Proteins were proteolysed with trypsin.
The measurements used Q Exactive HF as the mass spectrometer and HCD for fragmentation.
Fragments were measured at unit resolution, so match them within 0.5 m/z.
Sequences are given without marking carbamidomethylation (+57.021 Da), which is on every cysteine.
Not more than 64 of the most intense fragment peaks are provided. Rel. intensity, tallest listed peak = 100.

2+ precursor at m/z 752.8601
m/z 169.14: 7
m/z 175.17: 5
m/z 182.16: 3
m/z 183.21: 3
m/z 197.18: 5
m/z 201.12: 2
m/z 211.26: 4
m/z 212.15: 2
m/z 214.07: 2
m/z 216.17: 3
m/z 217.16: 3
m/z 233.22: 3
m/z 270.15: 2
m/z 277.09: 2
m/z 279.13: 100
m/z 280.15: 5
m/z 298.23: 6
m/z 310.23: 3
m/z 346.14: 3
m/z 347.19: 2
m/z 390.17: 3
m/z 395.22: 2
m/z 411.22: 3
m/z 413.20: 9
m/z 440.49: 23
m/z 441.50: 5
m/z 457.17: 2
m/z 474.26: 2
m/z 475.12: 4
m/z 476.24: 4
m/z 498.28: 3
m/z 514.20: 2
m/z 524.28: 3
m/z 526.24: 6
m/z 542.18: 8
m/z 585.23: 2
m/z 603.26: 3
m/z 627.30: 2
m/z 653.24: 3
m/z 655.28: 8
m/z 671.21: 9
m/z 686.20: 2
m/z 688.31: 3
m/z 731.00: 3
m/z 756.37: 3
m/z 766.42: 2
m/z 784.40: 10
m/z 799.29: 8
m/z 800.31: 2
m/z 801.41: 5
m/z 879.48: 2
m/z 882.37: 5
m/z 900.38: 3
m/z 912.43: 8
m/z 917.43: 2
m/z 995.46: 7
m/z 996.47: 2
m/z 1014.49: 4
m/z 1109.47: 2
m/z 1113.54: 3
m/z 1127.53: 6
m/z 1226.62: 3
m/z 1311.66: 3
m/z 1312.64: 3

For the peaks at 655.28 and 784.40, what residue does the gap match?
Gap: 129.12 | Match: glutamate (E) | Residue mass: 129.04

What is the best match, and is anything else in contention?
IPVTDEEQTNVPY, probability 99%

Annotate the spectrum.
182.16 is y1 | 279.13 is y2 | 211.26 is b2 | 310.23 is b3 | 411.22 is b4 | 526.24 is b5 | 655.28 is b6 | 784.40 is b7 | 912.43 is b8 | 1127.53 is b10 | 1226.62 is b11 | 474.26 is y4-H2O | 475.12 is y4-NH3 | 766.42 is b7-H2O | 995.46 is b9-H2O | 1109.47 is b10-H2O | 183.21 is a2 | 498.28 is a5 | 627.30 is a6 | 756.37 is a7

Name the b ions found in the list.
b2, b3, b4, b5, b6, b7, b8, b10 and b11.